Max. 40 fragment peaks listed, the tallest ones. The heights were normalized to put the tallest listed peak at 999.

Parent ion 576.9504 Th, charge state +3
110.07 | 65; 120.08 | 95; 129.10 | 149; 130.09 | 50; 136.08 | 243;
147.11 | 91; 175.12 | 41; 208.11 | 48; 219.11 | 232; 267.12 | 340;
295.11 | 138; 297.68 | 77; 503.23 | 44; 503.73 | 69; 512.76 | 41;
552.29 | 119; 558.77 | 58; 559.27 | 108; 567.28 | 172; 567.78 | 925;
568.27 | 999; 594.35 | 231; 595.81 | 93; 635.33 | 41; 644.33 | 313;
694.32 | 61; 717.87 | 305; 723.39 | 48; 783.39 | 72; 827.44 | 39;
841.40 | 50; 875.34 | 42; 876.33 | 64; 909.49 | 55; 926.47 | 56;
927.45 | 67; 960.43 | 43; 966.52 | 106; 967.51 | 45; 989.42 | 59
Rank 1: YMFPSHGSVEPGHRK
Estimated confidence: 0.99
Calculated monoisotopic mass: 1727.8202 Da; Error: +5.3 ppm; Share of listed intensity explained: 46%; Backbone bonds with an ion: 10 of 14; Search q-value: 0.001; Organism: Acididesulfobacillus acetoxydans; Observed mass: 1727.829 Da
Matched peaks:
110.07  imm. H
120.08  imm. F
129.10  y1-H2O
130.09  y1-NH3
136.08  imm. Y
147.11  y1
267.12  a2
295.11  b2
297.68  y5^2
503.73  b9^2
552.29  y10^2
594.35  y5
595.81  y11^2
635.33  y12-H2O^2
644.33  y12^2
717.87  y13^2
723.39  y6
783.39  y14^2
909.49  y8
966.52  y9

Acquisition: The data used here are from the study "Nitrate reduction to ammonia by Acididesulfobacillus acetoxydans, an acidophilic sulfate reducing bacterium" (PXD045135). The sample is from Acididesulfobacillus acetoxydans. Experimental condition: strain: DSM 29876; material: cells; medium: anoxic basal medium with glycerol and yeast extract; time: mid-exponential phase; treatment: nitrate as electron acceptor (20 mM nitrate). Protein digestion was performed with trypsin. Peptides were fragmented with HCD and the spectra were recorded on Orbitrap Exploris 480.